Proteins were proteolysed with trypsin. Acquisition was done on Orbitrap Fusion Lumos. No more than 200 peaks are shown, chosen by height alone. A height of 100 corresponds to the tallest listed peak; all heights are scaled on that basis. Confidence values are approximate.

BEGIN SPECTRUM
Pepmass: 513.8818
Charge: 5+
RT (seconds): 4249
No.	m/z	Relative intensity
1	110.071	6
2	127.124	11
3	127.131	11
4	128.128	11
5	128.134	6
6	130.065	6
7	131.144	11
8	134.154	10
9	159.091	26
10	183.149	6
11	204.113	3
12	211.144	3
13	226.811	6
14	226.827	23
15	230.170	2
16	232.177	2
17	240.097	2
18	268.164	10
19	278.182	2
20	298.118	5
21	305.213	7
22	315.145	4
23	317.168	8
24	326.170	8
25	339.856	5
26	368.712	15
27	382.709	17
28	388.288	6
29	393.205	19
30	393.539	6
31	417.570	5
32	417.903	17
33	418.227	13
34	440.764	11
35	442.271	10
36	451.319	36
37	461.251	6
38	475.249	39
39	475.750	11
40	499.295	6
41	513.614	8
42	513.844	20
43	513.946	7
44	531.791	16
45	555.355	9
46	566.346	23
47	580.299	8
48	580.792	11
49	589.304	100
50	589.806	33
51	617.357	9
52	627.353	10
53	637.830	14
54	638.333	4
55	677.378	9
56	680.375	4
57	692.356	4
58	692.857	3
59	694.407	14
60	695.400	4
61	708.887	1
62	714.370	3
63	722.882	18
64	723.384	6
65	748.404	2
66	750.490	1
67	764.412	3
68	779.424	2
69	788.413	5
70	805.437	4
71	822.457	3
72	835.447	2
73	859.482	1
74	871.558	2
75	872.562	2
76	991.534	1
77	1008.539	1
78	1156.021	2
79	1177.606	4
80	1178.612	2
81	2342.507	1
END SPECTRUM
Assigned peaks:
451.319,y1 +K(+304.21)
566.346,y2 +D
694.407,y3 +Q
822.457,y4 +Q
1008.539,y5 +W
499.295,b2 +(+304.21)-GH
627.353,b3 +Q
764.412,b4 +H
382.709,b4^2
835.447,b5 +A
418.227,b5^2
475.249,b6^2 +N
317.168,b6^3
531.791,b7^2 +L
1177.606,b8 +D
589.304,b8^2
393.205,b8^3
637.830,b9^2 +P
722.882,b11^2 +LG
779.424,b12^2 +L
677.378,y3-NH3
805.437,y4-NH3
580.299,b8-H2O^2
580.792,b8-NH3^2
714.370,b11-NH3^2
183.149,int. PL-CO
211.144,int. PL
268.164,int. PLG
315.145,int. WQ
326.170,int. LDP
110.071,imm(H)
159.091,imm(W)
305.213,intact tag
127.124,reporter
127.131,reporter
128.128,reporter
128.134,reporter
131.144,reporter
134.154,reporter
393.539,b8^3 M+1
475.750,b6^2 M+1
589.806,b8^2 M+1
638.333,b9^2 M+1
723.384,b11^2 M+1
1178.612,b8 M+1
Best hit: (+304.21)-GHQHANLDPLGLWQQDK(+304.21)
Match probability: 0.98
Next best: none in contention
Modified residues: a TMTpro tag on the N-terminus and a TMTpro tag on K17
Molecular formula: C102[13C]14H179N29[15N]4O32
Calculated mass: 2564.3745 Da
Intensity explained: 73%
Measured neutral mass: 2564.373 Da